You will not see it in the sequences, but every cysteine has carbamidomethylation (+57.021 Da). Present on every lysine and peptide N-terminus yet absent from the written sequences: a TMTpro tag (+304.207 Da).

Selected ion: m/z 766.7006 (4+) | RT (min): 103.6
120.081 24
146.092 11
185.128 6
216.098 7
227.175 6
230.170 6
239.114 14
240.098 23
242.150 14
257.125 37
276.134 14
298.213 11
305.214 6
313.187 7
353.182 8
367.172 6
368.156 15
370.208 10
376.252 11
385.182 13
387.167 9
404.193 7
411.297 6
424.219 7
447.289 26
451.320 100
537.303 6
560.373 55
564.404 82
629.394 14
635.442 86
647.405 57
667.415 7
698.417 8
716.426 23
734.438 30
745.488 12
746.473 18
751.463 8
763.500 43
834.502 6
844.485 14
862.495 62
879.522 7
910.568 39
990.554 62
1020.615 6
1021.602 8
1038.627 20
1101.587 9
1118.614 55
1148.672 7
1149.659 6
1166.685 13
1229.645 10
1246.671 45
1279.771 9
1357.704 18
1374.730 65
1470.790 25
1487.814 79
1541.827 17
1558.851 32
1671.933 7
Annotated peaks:
ion	m/z
immonium F	120.081
int. AL	185.128
int. SQ	216.098
int. LL	227.175
int. QL	242.150
int. QQ	257.125
int. QF	276.134
int. LAL	298.213
whole tag	305.214
int. QLA	313.187
int. QQL	370.208
b1	376.252
int. QQQ	385.182
int. QQF	404.193
int. LALL	411.297
b2	447.289
y1	451.320
b3	560.373
y2	564.404
b4-H2O	629.394
y3	635.442
b4	647.405
b5-H2O	716.426
b5	734.438
y4-H2O	745.488
y4-NH3	746.473
y4	763.500
a6	834.502
b6-H2O	844.485
b6	862.495
y5	910.568
b7	990.554
y6-NH3	1021.602
y6	1038.627
b8-NH3	1101.587
b8	1118.614
y7-NH3	1149.659
y7	1166.685
b9-NH3	1229.645
b9	1246.671
y8	1279.771
b10-NH3	1357.704
b10	1374.730
b11-NH3	1470.790
b11	1487.814
b12-NH3	1541.827
b12	1558.851
b13	1671.933
Call: AALSSQQQQQLALLLQQFQALK, 99%
Elemental formula: C125[13C]14H233N33[15N]4O39 | Calculated mass: 3062.7737 Da | Precursor error: -0.1 ppm | Explained intensity: 90% | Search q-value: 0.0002 | Order taken from the database: none

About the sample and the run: Species of origin: Rattus norvegicus. Proteins were subjected to digestion with trypsin. Instrument = Q Exactive HF.